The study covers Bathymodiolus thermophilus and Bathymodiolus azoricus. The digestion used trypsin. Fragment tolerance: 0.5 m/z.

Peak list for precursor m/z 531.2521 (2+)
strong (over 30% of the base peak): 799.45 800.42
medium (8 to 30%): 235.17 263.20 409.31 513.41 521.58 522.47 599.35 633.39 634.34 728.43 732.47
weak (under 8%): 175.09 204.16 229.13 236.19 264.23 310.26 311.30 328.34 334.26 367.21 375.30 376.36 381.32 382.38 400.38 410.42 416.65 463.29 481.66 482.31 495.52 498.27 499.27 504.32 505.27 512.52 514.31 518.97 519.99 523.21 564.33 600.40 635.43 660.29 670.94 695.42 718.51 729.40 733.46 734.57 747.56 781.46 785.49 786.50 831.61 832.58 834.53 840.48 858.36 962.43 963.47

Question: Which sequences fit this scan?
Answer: VYAETMYGK
Estimated confidence: 99%

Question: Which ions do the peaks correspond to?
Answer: 204.16 = y2+, 235.17 = a2+, 263.20 = b2+, 334.26 = b3+, 367.21 = y3+, 463.29 = b4+, 498.27 = y4+, 499.27 = y4+ isotope, 522.47 = prec-H2O++, 564.33 = b5+, 599.35 = y5+, 600.40 = y5+ isotope, 695.42 = b6+, 728.43 = y6+, 729.40 = y6+ isotope, 781.46 = y7-H2O+, 799.45 = y7+, 800.42 = y7+ isotope, 858.36 = b7+, 962.43 = y8+, 963.47 = y8+ isotope

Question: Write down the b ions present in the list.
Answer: b2, b3, b4, b5, b6 and b7.